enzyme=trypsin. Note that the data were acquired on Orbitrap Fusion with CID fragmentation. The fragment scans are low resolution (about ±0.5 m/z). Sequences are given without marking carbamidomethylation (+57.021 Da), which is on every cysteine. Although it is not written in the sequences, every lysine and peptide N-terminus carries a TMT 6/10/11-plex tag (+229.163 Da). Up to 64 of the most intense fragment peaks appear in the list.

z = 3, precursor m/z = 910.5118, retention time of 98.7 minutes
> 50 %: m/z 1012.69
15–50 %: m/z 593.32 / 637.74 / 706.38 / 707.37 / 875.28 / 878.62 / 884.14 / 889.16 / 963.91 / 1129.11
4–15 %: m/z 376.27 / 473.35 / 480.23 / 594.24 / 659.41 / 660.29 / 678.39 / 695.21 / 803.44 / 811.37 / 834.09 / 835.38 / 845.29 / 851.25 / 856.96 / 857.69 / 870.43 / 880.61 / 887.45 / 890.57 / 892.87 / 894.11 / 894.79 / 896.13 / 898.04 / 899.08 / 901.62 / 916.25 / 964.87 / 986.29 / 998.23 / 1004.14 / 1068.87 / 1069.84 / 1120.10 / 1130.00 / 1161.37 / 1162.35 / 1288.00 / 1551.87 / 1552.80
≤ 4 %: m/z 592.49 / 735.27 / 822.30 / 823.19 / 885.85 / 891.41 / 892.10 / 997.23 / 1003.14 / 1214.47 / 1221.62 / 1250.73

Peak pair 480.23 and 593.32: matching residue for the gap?
The difference is 113.09, which corresponds to leucine or isoleucine (L/I), residue mass 113.08.

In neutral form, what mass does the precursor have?
Neutral mass: 2728.514 Da; formula: (m/z − 1.00728) × 3.

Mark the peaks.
[(376.27, "y1"), (473.35, "y2"), (480.23, "b2"), (593.32, "b3"), (594.24, "b3 M+1"), (678.39, "a4"), (706.38, "b4"), (707.37, "b4 M+1"), (963.91, "y13++ or b13++"), (1012.69, "y14++"), (1120.10, "b16-H2O++"), (1129.11, "b16++")]

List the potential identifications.
SYLLPPPQTDDKINSEPK
Confidence: 99%

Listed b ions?
b2, b3, b4 and b16.

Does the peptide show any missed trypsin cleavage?
missed=1; after K12.

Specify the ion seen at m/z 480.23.
The peak at m/z 480.23 is the ion b2, which here means the first 2 residues (SY), charge 1+.